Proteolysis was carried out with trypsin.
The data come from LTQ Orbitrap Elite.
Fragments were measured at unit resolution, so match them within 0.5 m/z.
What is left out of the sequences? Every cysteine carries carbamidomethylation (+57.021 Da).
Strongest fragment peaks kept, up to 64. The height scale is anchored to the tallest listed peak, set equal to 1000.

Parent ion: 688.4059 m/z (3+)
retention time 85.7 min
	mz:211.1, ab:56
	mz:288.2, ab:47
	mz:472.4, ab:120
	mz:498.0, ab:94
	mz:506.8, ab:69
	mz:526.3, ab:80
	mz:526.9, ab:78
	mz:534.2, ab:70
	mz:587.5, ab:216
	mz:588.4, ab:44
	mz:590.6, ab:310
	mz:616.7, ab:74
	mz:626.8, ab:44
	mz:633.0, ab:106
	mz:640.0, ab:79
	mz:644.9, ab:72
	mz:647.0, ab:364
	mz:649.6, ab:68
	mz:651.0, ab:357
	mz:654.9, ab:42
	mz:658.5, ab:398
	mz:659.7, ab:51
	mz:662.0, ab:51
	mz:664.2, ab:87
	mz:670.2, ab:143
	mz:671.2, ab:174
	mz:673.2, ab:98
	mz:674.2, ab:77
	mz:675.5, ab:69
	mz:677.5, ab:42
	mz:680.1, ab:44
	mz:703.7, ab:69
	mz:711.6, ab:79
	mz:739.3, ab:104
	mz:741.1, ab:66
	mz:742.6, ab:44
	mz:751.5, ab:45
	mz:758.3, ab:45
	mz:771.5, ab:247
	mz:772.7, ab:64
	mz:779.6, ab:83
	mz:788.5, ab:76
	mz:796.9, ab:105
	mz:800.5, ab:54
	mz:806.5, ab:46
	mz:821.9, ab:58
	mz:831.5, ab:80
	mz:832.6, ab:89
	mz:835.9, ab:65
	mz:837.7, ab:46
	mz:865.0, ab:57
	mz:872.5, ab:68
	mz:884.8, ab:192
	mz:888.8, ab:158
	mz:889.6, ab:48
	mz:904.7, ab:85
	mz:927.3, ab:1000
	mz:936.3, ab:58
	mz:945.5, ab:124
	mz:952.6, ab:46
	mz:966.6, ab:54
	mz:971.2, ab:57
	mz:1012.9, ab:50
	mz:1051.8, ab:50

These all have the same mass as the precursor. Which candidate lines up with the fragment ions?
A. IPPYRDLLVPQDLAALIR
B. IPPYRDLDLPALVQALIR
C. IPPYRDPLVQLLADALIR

Candidate C. Series b and y, matched ions: 12 for A, 11 for B and 22 for C.

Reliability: high
Peak identities:
* 927.3 = y16(2+)
* 658.5 = y6
* 647.0 = b11(2+)
* 651.0 = y17(3+)
* 590.6 = b10(2+)
* 771.5 = y7
* 587.5 = y5
* 884.8 = y8
* 888.8 = b16(2+)
* 945.5 = b17(2+)
* 472.4 = y4
* 796.9 = b14(2+) or y14(2+)
* 739.3 = b13(2+)
* 498.0 = y9-H2O(2+)
* 526.3 = b9(2+)
* 506.8 = y9(2+)
* 703.7 = b12(2+)
* 772.7 = y7 13C
* 211.1 = b2
* 1051.8 = b9
* 288.2 = y2
* 952.6 = b8
* 588.4 = y5 13C
* 742.6 = b6